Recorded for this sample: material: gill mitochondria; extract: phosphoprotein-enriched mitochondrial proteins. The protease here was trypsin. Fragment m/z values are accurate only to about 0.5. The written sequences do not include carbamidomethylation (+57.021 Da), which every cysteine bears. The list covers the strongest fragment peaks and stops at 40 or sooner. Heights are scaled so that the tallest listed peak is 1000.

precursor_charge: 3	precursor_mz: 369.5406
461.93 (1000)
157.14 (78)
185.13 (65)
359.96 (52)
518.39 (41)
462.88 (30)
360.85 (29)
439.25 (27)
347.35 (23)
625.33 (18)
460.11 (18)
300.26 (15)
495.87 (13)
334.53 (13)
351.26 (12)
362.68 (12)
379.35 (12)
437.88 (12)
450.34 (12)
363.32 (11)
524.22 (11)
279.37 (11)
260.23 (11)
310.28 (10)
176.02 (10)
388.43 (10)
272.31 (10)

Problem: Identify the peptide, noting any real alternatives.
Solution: ALFEEEKLK
Estimated confidence: secure

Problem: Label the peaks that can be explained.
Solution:
y7^2	461.93
y8^2	518.39
b2	185.13
a2	157.14

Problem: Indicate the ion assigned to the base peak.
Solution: Ion y7^2 is the peak at m/z 461.93: the last 7 residues (FEEEKLK), charge 2+.

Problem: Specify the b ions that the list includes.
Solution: b2.